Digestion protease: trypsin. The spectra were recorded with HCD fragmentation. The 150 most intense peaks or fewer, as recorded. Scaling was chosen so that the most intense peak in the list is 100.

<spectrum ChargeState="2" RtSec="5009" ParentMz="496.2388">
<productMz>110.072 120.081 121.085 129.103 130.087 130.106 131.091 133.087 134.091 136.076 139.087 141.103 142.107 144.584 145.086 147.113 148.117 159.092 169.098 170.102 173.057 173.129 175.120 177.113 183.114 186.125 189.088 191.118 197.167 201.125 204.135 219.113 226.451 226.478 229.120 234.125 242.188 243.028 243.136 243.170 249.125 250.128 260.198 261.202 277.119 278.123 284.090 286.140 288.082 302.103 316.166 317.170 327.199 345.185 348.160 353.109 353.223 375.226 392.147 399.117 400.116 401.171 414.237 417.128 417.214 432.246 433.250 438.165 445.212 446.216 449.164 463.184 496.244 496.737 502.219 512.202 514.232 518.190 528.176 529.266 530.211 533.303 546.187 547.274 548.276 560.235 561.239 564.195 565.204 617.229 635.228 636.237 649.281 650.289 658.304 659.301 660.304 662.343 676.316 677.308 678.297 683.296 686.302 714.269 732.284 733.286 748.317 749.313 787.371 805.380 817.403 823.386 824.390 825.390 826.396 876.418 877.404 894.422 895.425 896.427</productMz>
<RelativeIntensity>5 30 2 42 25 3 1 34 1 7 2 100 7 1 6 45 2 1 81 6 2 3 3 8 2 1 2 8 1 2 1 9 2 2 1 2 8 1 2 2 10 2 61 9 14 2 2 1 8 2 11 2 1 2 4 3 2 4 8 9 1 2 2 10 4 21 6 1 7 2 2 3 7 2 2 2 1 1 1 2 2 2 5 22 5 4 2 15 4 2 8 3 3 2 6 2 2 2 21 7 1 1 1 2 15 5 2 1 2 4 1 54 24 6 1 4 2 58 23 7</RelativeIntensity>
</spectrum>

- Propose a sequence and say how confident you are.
  PAFEDGDLK (0.99)

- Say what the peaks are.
  120.081 is imm(F), 121.085 is imm(F) isotope, 129.103 is y1-H2O, 130.087 is y1-NH3, 130.106 is y1-H2O isotope, 131.091 is y1-NH3 isotope, 141.103 is a2, 142.107 is a2 isotope, 147.113 is y1, 148.117 is y1 isotope, 169.098 is b2, 170.102 is b2 isotope, 173.057 is internal-DG, 191.118 is internal-AF-CO, 201.125 is internal-DL-CO, 219.113 is internal-AF, 229.120 is internal-DL, 242.188 is y2-H2O, 243.170 is y2-NH3, 249.125 is internal-FE-CO, 250.128 is internal-FE-CO isotope, 260.198 is y2, 261.202 is y2 isotope, 277.119 is internal-FE, 278.123 is internal-FE isotope, 286.140 is internal-GDL, 288.082 is internal-DGD, 316.166 is b3, 317.170 is b3 isotope, 375.226 is y3, 392.147 is internal-FED, 401.171 is internal-DGDL, 414.237 is y4-H2O, 417.128 is internal-EDGD, 417.214 is a4, 432.246 is y4, 433.250 is y4 isotope, 445.212 is b4, 446.216 is b4 isotope, 463.184 is internal-AFED, 496.244 is p++, 529.266 is y5-H2O, 547.274 is y5, 548.276 is y5 isotope, 560.235 is b5, 561.239 is b5 isotope, 658.304 is y6-H2O, 659.301 is y6-H2O isotope, 676.316 is y6, 714.269 is b7-H2O, 732.284 is b7, 733.286 is b7 isotope, 805.380 is y7-H2O, 823.386 is y7, 824.390 is y7 isotope, 825.390 is y7 2nd isotope, 826.396 is y7 3rd isotope, 876.418 is y8-H2O, 877.404 is y8-NH3, 894.422 is y8, 895.425 is y8 isotope, 896.427 is y8 2nd isotope

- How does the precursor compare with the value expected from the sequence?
  The m/z calculates to 496.2402, so the error is -2.8 ppm.